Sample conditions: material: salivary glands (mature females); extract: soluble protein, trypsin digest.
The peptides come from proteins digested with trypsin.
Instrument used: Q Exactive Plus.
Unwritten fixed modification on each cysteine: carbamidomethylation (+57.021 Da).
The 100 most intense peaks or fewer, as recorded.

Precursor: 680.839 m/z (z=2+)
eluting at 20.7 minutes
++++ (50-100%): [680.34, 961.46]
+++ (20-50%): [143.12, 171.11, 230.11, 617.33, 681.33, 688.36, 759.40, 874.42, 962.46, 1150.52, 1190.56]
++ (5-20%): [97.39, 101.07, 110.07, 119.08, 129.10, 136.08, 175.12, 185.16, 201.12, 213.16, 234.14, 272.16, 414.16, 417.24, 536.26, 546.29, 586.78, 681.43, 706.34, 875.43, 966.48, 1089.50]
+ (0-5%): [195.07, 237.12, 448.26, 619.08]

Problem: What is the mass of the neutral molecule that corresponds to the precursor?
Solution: 1359.663 Da. Working: subtract the proton mass 1.00728 from the m/z, then multiply by 2.

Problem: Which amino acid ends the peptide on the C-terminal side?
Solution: Arginine, written R.

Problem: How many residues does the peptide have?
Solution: Residues: 13.

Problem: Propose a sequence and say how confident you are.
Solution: AVTQSDAAAELER, probability 0.99

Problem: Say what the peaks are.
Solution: 175.12 y1+; 417.24 y3+; 546.29 y4+; 617.33 y5+; 688.36 y6+; 759.40 y7+; 874.42 y8+; 961.46 y9+; 1089.50 y10+; 1190.56 y11+; 171.11 b2+; 272.16 b3+; 536.26 y10-H2O++; 586.78 y11-H2O++; 143.12 a2+; 201.12 internal VT; 230.11 internal TQ; 101.07 imm. Q; 875.43 y8+ M+1; 962.46 y9+ M+1

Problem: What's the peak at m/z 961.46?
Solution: Identity of m/z 961.46: y9+ - the last 9 residues (SDAAAELER), charge 1+.

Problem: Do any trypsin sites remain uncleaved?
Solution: Missed sites: 0.